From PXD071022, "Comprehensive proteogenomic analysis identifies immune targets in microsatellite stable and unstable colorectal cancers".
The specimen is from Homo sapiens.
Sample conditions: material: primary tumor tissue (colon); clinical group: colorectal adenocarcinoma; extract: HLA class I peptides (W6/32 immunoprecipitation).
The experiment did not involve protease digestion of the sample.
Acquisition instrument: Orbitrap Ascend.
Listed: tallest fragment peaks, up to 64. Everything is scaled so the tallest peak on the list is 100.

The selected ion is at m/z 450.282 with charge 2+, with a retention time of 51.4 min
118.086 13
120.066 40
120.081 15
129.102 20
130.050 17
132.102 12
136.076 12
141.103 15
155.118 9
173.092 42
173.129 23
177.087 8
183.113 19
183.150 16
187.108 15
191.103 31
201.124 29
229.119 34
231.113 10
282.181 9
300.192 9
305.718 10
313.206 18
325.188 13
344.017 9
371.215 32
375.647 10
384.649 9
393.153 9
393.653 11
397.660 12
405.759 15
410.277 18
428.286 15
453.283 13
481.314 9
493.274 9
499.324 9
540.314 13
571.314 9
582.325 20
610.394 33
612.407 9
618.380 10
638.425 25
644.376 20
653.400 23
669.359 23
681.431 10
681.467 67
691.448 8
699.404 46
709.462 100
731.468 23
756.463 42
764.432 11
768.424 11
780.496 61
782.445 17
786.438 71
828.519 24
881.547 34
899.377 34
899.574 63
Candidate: APLKSLVAT - 99%
Mods: none | Chemical formula: C41H74N10O12 | Neutral mass: 898.549 Da | Residues whose order the peaks leave open: S5-L6
Marked peaks: 120.066 y1, 191.103 y2, 618.380 y6, 731.468 y7, 828.519 y8, 282.181 b3, 410.277 b4, 610.394 b6, 709.462 b7, 780.496 b8, 173.092 y2-H2O, 405.759 y8-H2O++, 691.448 b7-H2O, 141.103 a2, 681.467 a7, 300.192 internal SLV, 428.286 internal KSLV, 638.425 internal PLKSLV